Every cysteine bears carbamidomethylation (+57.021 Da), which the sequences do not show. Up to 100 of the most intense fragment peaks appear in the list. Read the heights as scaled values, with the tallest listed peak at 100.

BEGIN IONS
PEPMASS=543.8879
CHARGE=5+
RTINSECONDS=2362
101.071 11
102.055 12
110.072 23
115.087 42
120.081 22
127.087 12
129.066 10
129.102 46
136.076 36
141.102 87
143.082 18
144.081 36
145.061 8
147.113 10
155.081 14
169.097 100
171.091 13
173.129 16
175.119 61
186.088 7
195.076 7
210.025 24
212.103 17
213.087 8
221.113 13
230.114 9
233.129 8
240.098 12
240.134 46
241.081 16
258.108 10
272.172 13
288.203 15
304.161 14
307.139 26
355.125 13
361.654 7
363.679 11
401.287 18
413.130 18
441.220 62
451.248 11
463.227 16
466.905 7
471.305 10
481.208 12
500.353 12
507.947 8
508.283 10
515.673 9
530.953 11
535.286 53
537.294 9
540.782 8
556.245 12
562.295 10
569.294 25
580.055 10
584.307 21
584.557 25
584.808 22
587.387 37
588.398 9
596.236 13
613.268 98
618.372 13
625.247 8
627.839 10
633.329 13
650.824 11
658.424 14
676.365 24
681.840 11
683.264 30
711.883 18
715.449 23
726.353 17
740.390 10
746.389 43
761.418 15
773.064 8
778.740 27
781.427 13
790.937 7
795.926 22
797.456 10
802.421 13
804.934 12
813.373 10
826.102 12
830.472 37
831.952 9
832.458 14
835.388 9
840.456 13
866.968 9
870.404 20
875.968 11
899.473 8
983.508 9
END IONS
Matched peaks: 102.055 = imm E | 110.072 = imm H | 115.087 = a2 | 143.082 = b2 | 175.119 = y1 | 186.088 = y4^3 | 221.113 = y3^2 | 240.098 = int AGE-18 | 240.134 = b3 | 258.108 = int AGE | 304.161 = y2 | 307.139 = y5^2 | 363.679 = y6^2 | 441.220 = y3 | 556.245 = y4 | 596.236 = y5-17 | 613.268 = y5 | 726.353 = y6 | 746.389 = y22^3 | 778.740 = y23^3 | 802.421 = y24^3 | 826.102 = y25^3 | 866.968 = b19^2 | 870.404 = y8
Proposed peptide: AAPAAPPAARPGPRPPAGELGSIGDHER
Reliability: very strong, 99%
Modified residues: none
Formula: C117H187N39O36
Calculated mass: 2714.4001 Da
Precursor mass error: +1.1 ppm
Share of listed intensity explained: 32%
Cleavages seen: 13 of 27
Precursor neutral mass: 2714.403 Da

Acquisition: Source species: Homo sapiens. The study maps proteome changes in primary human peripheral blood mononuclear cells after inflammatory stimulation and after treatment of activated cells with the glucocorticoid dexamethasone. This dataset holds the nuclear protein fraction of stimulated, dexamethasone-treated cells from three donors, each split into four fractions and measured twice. Experimental condition: material: peripheral blood mononuclear cells; treatment: inflammatory stimulation plus dexamethasone; extract: nuclear proteins; method: Q Exactive LC-MS/MS. Peptides were generated by digestion with trypsin. Fragmentation: HCD.